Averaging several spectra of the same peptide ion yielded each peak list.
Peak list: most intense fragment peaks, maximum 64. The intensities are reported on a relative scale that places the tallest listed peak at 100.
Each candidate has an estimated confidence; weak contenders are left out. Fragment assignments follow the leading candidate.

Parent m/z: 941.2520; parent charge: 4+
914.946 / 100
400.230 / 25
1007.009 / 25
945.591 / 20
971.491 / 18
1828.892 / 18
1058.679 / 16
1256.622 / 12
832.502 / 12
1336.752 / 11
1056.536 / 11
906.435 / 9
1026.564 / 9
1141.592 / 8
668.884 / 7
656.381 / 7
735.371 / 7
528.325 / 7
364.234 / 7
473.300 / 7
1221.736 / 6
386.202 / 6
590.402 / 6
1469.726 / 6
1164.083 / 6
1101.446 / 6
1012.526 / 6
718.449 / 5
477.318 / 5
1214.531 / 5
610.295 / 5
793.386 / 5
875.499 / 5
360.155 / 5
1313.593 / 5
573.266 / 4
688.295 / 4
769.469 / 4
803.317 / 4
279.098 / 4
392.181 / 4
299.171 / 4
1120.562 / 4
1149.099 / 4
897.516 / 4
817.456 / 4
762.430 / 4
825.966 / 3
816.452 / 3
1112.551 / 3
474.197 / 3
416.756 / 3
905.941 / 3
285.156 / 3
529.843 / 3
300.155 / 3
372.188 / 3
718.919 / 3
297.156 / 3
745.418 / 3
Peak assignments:
400.230	y3
528.325	y4
656.381	y5
769.469	y6
897.516	y7
1026.564	y8
1141.592	y9
1256.622	y10
1469.726	y12
735.371	y12 2+
1828.892	y15
914.946	y15 2+
610.295	y15 3+
971.491	y16 2+
1007.009	y17 2+
1056.536	y18 2+
1120.562	y19 2+
1164.083	y20 2+
364.234	b3
477.318	b4
590.402	b5
718.449	b6
832.502	b7
416.756	b7 2+
945.591	b8
473.300	b8 2+
1058.679	b9
529.843	b9 2+
1221.736	b10
1336.752	b11
668.884	b11 2+
825.966	b14 2+
875.499	b15 2+
905.941	y15-H2O 2+
906.435	y15-NH3 2+
817.456	b14-NH3 2+
279.098	internal YD
299.171	internal QVA
360.155	internal PFD
386.202	internal SQVA
392.181	internal LYD
474.197	internal PFDN
573.266	internal PFDNV
688.295	internal PFDNVD
Match: LHLLIQNLLYDVSQVAIPFDNVDDEQIQKPQR (prob. 99%)
Modified residues: none
Chemical formula: C169H269N45O52
Calculated monoisotopic mass: 3760.9788 Da
Explained intensity: 88%
Cleavages seen: 24 of 31
Organism: Escherichia coli
Order not shown by the fragments: L1-L3, P18-D20, N21-V22, P30-R32

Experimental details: The sample under study is from Escherichia coli. These are HCD spectra.